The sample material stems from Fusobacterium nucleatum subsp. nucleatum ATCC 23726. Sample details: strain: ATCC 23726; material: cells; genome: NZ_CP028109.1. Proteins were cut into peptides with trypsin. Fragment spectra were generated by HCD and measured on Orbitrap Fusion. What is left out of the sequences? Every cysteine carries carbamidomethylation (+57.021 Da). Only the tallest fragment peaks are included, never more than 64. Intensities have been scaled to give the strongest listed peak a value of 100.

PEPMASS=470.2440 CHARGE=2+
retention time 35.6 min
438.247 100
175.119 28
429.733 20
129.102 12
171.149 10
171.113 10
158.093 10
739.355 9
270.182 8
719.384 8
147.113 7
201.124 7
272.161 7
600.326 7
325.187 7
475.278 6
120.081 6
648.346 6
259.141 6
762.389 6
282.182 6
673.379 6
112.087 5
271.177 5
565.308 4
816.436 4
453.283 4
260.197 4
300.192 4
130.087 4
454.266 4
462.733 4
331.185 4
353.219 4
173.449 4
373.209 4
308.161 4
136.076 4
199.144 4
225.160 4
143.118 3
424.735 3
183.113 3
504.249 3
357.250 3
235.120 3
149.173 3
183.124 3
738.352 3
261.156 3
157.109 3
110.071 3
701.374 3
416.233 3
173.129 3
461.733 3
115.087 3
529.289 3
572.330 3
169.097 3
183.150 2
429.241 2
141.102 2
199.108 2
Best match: RAM(ox)AFATR, 90%
Calculated mass: 938.4756 Da | Precursor error: -2.3 ppm | Backbone bonds with an ion: 2 of 7 | Source protein: Large ribosomal subunit protein bL20 (rplT, Q8RGH2) | Position in protein: 40-47
Peak identities:
precursor-CH4SO^2: 438.247
y1: 175.119
y1-NH3: 158.093
y7-CH4SO: 719.384
b6-CH4SO: 600.326
imm(F): 120.081
y6-CH4SO: 648.346
y2-NH3: 259.141
imm(R-NH3): 112.087
y5: 565.308
y1-H2O: 157.109
b7-CH4SO: 701.374
precursor-NH3^2: 461.733
b5-CH4SO: 529.289